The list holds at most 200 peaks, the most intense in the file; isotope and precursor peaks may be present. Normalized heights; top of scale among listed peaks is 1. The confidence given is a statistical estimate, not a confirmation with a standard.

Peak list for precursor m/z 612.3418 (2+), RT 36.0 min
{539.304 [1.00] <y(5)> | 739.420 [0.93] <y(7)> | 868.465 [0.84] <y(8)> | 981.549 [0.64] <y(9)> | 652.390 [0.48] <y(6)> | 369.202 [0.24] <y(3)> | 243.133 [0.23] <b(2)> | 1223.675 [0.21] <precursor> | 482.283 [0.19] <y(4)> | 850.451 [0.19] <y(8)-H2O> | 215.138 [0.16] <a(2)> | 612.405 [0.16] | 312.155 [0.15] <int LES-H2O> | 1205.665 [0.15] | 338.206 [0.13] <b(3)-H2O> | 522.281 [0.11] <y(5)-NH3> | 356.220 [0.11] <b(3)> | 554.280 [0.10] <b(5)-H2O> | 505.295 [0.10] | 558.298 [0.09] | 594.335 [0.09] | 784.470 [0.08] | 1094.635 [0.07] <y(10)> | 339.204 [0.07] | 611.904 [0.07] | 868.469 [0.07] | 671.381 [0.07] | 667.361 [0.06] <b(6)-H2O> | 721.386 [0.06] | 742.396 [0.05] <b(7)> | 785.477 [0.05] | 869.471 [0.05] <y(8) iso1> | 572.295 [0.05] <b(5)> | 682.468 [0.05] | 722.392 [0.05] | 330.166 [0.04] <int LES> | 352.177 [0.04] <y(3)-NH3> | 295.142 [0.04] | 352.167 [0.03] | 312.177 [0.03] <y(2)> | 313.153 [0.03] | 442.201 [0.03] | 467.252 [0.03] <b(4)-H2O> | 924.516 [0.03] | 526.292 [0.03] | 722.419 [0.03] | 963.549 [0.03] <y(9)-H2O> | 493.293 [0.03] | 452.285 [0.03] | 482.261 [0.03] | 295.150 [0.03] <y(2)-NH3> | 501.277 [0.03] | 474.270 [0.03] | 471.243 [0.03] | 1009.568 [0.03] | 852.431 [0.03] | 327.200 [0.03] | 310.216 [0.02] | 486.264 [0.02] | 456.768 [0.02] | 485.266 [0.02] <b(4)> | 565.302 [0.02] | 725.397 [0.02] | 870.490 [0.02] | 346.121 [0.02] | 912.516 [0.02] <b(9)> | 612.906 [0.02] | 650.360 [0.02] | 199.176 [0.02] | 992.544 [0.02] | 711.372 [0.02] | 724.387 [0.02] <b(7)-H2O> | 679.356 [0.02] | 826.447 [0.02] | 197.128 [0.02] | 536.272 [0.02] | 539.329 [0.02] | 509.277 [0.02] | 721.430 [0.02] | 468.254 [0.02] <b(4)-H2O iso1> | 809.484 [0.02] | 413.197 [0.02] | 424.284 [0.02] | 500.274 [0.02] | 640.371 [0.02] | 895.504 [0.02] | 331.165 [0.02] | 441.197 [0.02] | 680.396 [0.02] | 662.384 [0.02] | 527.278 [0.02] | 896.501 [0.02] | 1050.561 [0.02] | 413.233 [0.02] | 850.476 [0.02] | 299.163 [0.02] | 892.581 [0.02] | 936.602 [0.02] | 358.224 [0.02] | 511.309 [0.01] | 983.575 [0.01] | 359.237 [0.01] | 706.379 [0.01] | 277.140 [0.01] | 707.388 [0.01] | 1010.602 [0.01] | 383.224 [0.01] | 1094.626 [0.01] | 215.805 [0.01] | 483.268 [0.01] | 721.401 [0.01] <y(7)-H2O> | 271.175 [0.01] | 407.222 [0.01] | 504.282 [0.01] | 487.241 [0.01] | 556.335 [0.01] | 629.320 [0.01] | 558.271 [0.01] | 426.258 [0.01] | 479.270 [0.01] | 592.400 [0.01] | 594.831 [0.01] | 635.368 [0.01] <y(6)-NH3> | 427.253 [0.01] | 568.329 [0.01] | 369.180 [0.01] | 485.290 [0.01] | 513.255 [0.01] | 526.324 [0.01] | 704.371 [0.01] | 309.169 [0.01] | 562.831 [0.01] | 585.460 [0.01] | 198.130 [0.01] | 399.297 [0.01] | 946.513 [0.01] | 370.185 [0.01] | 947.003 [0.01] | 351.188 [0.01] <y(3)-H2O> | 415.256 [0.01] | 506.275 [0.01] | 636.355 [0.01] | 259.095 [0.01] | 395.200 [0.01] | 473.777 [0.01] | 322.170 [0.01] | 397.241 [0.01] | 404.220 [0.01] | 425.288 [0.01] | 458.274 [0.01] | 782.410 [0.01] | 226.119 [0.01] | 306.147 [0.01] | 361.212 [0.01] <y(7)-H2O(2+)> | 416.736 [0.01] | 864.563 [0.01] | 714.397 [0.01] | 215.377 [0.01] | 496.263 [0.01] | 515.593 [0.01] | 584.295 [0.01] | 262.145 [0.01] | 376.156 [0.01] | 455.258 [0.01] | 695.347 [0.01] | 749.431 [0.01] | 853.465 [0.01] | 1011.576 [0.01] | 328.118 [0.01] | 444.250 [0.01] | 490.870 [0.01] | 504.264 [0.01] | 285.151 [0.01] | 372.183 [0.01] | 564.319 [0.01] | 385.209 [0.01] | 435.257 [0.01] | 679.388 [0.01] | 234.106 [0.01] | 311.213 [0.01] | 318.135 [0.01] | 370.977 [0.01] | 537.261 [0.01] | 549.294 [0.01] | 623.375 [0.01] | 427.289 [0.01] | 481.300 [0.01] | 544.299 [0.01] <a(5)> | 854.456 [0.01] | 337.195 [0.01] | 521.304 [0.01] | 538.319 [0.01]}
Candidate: ELLESLGLGHR
Probability correct: 0.99
Competing matches: none
Calculated mass: 1222.6670 Da; Share of listed intensity explained: 66%; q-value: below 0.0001; Measured neutral mass: 1222.669 Da; Residues whose order the peaks leave open: H10-R11
Likely also present: TLPQLIGGATPR/2 at m/z 612.36, with y(5) at 501.277 | y(6) at 558.298 | y(7) at 671.381 | y(8) at 784.470

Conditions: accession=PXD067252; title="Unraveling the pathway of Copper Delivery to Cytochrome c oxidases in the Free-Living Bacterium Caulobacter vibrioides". The sample is from Caulobacter vibrioides NA1000. Conditions of this sample: strain: NA1000; material: whole cells. Peptides were produced with trypsin as the protease. Acquisition instrument: timsTOF Pro.